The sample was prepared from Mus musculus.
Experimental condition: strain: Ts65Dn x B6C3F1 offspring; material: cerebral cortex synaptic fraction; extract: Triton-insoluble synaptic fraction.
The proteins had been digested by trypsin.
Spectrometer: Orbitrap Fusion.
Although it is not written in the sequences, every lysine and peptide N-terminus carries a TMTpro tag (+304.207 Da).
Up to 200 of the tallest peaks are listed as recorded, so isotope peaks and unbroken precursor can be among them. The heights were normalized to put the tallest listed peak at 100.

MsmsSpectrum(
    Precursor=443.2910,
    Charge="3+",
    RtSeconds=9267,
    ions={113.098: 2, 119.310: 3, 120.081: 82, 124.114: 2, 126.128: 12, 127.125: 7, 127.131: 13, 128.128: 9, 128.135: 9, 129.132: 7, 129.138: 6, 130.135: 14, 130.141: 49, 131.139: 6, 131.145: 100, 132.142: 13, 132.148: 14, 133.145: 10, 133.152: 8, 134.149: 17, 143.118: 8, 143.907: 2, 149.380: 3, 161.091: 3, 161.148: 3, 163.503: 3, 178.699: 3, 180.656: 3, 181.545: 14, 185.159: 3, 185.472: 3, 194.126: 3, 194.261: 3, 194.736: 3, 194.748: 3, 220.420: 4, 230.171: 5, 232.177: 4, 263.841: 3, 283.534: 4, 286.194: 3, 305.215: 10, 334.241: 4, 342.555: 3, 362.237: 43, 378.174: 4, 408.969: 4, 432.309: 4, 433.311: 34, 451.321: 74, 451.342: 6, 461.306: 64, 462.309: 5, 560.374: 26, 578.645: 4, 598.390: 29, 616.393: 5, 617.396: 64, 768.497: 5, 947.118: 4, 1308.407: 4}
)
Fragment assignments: 451.321 = y1 +K | 598.390 = y2 +F | 768.497 = y4 +GL | 362.237 = b1 +G | 461.306 = b2 +V | 560.374 = b3 +V | 617.396 = b4 +G | 334.241 = a1 | 433.311 = a2 | 120.081 = F immonium | 305.215 = cleaved tag | 126.128 = reporter | 127.125 = reporter | 127.131 = reporter | 128.128 = reporter | 128.135 = reporter | 129.132 = reporter | 129.138 = reporter | 130.135 = reporter | 130.141 = reporter | 131.139 = reporter | 131.145 = reporter | 132.142 = reporter | 132.148 = reporter | 133.145 = reporter | 133.152 = reporter | 134.149 = reporter | 462.309 = b2 iso1
Candidate peptides:
1. GVVGLFK | 98%
Monoisotopic mass: 1326.8521 Da
Intensity explained: 85%
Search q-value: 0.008
Residues the ladder does not order: none